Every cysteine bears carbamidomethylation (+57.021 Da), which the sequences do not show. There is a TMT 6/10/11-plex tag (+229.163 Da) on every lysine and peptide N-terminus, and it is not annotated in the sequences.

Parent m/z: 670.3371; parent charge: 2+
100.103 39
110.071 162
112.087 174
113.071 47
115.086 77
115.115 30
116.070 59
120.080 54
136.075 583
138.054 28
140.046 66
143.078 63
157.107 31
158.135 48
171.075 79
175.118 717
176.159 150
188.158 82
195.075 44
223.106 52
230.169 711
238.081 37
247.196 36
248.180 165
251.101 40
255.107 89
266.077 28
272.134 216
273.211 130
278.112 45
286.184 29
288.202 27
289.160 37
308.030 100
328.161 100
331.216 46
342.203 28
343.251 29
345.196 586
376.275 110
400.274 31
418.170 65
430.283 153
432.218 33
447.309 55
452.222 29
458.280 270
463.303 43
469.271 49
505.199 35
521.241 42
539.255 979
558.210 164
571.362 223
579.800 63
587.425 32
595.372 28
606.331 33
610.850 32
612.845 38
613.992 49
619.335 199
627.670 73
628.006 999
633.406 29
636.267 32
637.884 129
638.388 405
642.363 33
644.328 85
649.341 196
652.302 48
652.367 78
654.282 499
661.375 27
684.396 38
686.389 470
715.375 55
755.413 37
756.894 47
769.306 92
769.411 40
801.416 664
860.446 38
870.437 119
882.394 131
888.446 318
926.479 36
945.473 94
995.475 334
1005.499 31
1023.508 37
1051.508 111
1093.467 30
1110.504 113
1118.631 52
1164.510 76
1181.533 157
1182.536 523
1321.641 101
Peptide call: DIIDDSYNR
Assignment confidence: 0.99
Mods: only the fixed ones
Formula: C54[13C]4H91N14[15N]O21
Theoretical neutral mass: 1338.6618 Da
Mass error: -1.6 ppm
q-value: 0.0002
Protein match: rRNA methyltransferase (NEMVEDRAFT_v1g239275, A7RM31)
Protein positions: 365-373
Taxon: Nematostella vectensis
Observed mass: 1338.660 Da
Order not fixed by the main ion series: none
Peak assignments: 112.09 (imm(R-17)), 136.08 (imm(Y)), 157.11 (y(1)-18), 175.12 (y(1)), 223.11 (internal-SY-28), 230.17 (tag ion), 251.10 (internal-SY), 272.13 (y(2)-17), 278.11 (internal-YN), 289.16 (y(2)), 342.20 (internal-IID), 345.20 (b(1)), 430.28 (a(2)), 452.22 (y(3)), 458.28 (b(2)), 521.24 (y(4)-18), 539.26 (y(4)), 571.36 (b(3)), 636.27 (y(5)-18), 654.28 (y(5)), 686.39 (b(4)), 769.31 (y(6)), 801.42 (b(5)), 860.45 (a(6)), 870.44 (b(6)-18), 882.39 (y(7)), 888.45 (b(6)), 995.48 (y(8)), 1023.51 (a(7)), 1051.51 (b(7))

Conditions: The origin of the sample is Nematostella vectensis. Recorded for this sample: material: decellularized mesoglea (extracellular matrix). Proteins were cut into peptides with trypsin. Instrument used: Q Exactive.